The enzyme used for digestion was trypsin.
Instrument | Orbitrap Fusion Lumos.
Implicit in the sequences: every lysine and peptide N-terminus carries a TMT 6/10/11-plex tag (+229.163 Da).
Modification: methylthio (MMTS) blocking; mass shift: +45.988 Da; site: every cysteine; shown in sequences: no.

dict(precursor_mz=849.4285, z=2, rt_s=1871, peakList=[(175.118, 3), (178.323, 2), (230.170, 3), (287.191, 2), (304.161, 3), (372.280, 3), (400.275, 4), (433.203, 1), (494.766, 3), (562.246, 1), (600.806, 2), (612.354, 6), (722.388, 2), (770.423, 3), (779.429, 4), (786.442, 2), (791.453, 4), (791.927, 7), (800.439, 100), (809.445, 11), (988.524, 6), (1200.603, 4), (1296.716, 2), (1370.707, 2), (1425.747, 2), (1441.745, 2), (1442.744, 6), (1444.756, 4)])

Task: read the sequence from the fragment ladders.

Taking the precursor at m/z 849.4285 with its charge of 2+, we get a neutral mass of 1696.842 Da.

y series, C-terminal residue first, counted from water plus a proton (19.018):
y1 175.118: +156.100 = R
y2 304.161: +129.043 = E
y3 433.203: +129.042 = E
y4 562.246: +129.043 = E
Going from the last y ion to the whole peptide (MH+): 1135.60 = a gap, not read here

b series from the N-terminal end, starting value H+ (1.007):
b1 287.191: +286.184 = G with the terminal +229.16
b2 400.275: +113.084 = L/I
b4 612.354: +212.079 = a gap (could be D + P, in either order)

The complement of y 562.246 lies 524.26 from b 612.354: a gap, not read here

Result: GL<212.079><524.26>EEER, incomplete where a mass is shown. Mass does not tell L from I, so L stands for either.

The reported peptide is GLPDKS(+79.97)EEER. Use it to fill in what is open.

212.079: PD, 212.080 by calculation
524.26: K(+229.16)S(+79.97), 524.256 by calculation
Its calculated mass is 1696.844 Da, and the precursor gives 1696.842.

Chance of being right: 0.99
Annotation:
ion	m/z
y1	175.118
y2	304.161
y3	433.203
y4	562.246
b1	287.191
b2	400.275
b4	612.354
y6-H3PO4	988.524
y6-H3PO4^2	494.766
y8-H3PO4	1200.603
y8-H3PO4^2	600.806
b8-H3PO4	1296.716
b9-H3PO4	1425.747
a2	372.280
precursor-H3PO4^2	800.439
cleaved tag	230.170